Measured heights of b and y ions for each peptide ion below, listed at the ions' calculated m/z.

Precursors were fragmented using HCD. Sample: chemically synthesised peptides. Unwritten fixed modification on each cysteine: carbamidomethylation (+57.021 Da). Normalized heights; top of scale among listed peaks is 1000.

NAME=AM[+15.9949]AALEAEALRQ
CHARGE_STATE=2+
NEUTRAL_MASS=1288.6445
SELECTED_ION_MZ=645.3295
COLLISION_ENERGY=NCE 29
peak,mz,RelativeIntensity,annotation
1,147.076,560,y1
2,219.080,680,b2
3,290.117,760,b3
4,303.178,150,y2
5,361.154,490,b4
6,416.262,90,y3
7,474.238,170,b5
8,487.299,210,y4
9,536.293,30,y10++
10,572.295,50,b11++
11,603.281,90,b6
12,609.811,40,y11++
13,616.341,260,y5
14,674.318,30,b7
15,687.378,640,y6
16,803.360,40,b8
17,816.421,990,y7
18,929.505,870,y8
19,1000.542,470,y9
20,1071.579,1000,y10
21,1143.583,110,b11

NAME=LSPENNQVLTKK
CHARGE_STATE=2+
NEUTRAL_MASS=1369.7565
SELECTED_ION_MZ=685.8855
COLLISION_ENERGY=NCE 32
peak,mz,RelativeIntensity,annotation
1,147.113,50,y1
2,201.123,60,b2
3,275.208,50,y2
4,376.255,80,y3
5,472.780,20,y8++
6,489.340,70,y4
7,537.301,40,y9++
8,585.828,1000,y10++
9,588.408,40,y5
10,629.344,160,y11++
11,716.466,20,y6
12,830.509,40,y7
13,944.552,120,y8
14,1073.595,70,y9
15,1170.648,120,y10

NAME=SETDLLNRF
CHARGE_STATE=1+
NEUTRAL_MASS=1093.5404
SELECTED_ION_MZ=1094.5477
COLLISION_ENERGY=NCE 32
peak,mz,RelativeIntensity,annotation
1,217.082,130,b2
2,322.187,50,y2
3,433.157,190,b4
4,436.230,40,y3
5,546.241,150,b5
6,549.314,50,y4
7,659.325,60,b6
8,662.398,1000,y5
9,777.425,50,y6
10,878.473,240,y7
11,929.469,170,b8

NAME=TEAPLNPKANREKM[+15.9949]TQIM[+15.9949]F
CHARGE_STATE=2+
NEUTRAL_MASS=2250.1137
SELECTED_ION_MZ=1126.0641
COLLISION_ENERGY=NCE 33
peak,mz,RelativeIntensity,annotation
1,231.098,1000,b2
2,302.135,735,b3
3,313.122,471,y2
4,399.187,471,b4
5,426.206,177,y3
6,512.271,265,b5
7,608.297,118,y9++
8,626.314,412,b6
9,725.394,177,b13++
10,813.411,294,y13++
11,849.436,118,b15++
12,870.432,147,y14++
13,913.465,618,b16++
14,922.499,147,b9
15,970.007,735,b17++
16,975.500,706,y16++
17,1011.019,353,y17++
18,1043.525,235,b18++
19,1321.686,118,b12
20,1449.781,353,b13
21,1625.814,294,y13

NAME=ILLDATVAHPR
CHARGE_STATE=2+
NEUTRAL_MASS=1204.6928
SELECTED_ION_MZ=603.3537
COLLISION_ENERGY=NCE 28
peak,mz,RelativeIntensity,annotation
1,175.119,50,y1
2,227.175,1000,b2
3,272.172,380,y2
4,340.259,90,b3
5,340.696,20,y6++
6,376.214,90,y7++
7,409.231,250,y3
8,433.728,100,y8++
9,455.286,110,b4
10,480.268,370,y4
11,490.270,710,y9++
12,526.324,40,b5
13,546.812,370,y10++
14,579.336,280,y5
15,627.371,30,b6
16,680.384,460,y6
17,726.440,20,b7
18,751.421,390,y7
19,797.477,20,b8
20,866.448,750,y8
21,934.536,80,b9
22,979.532,920,y9
23,1092.616,60,y10

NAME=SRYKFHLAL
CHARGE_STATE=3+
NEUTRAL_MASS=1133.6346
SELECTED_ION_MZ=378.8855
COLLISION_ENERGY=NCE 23
peak,mz,RelativeIntensity,annotation
1,132.102,360,y1
2,203.139,140,y2
3,244.140,30,b2
4,407.204,20,b3
5,410.217,880,b6++
6,466.759,650,b7++
7,502.277,1000,b8++
8,535.299,10,b4
9,600.350,10,y5

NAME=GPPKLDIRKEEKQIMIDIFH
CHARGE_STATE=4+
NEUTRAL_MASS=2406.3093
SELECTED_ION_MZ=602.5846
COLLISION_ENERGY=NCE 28
peak,mz,RelativeIntensity,annotation
1,155.081,170,b2
2,156.077,702,y1
3,303.145,106,y2
4,416.229,64,y3
5,507.291,106,b13+++
6,531.256,106,y4
7,544.986,255,b14+++
8,572.813,43,y9++
9,588.666,149,b15+++
10,600.666,1000,y14+++
11,608.340,532,b6
12,626.361,64,b16+++
13,644.340,213,y5
14,664.703,64,b17+++
15,676.703,43,y16+++
16,696.404,149,b12++
17,702.398,64,b18+++
18,719.401,64,y17+++
19,751.421,85,b19+++
20,751.752,724,y18+++
21,760.433,85,b13++
22,775.381,192,y6
23,888.465,85,y7
24,996.551,43,b17++

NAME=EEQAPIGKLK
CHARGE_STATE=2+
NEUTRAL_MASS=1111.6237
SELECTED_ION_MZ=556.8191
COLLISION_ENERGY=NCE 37
peak,mz,RelativeIntensity,annotation
1,147.113,110,y1
2,259.092,100,b2
3,260.197,130,y2
4,328.229,170,y6++
5,363.747,20,y7++
6,387.151,140,b3
7,388.292,60,y3
8,445.313,370,y4
9,458.188,40,b4
10,558.397,110,y5
11,655.450,1000,y6
12,726.487,310,y7
13,854.546,60,y8

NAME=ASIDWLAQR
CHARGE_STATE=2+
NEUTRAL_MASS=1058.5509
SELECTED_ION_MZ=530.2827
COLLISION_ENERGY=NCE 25
peak,mz,RelativeIntensity,annotation
1,159.076,150,b2
2,175.119,170,y1
3,303.178,120,y2
4,337.193,30,y5++
5,374.215,450,y3
6,387.187,170,b4
7,451.248,180,y7++
8,487.299,430,y4
9,494.764,40,y8++
10,573.267,100,b5
11,673.378,550,y5
12,686.351,50,b6
13,788.405,1000,y6
14,885.446,20,b8
15,901.489,220,y7
16,988.521,30,y8

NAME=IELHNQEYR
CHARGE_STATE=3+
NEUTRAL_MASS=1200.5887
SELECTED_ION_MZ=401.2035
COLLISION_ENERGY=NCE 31
peak,mz,RelativeIntensity,annotation
1,175.119,270,y1
2,243.134,90,b2
3,338.182,400,y2
4,423.696,1000,y6++
5,467.225,110,y3
6,480.238,220,y7++
7,544.760,210,y8++
8,595.283,210,y4
9,709.326,750,y5
10,846.385,170,y6

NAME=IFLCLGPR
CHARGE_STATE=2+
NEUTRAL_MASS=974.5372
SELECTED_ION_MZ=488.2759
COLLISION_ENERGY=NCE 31
peak,mz,RelativeIntensity,annotation
1,175.119,60,y1
2,261.160,310,b2
3,272.172,30,y2
4,301.658,20,y5++
5,329.193,130,y3
6,358.200,20,y6++
7,374.244,10,b3
8,431.734,20,y7++
9,442.277,200,y4
10,534.274,10,b4
11,602.308,470,y5
12,715.392,1000,y6
13,862.460,420,y7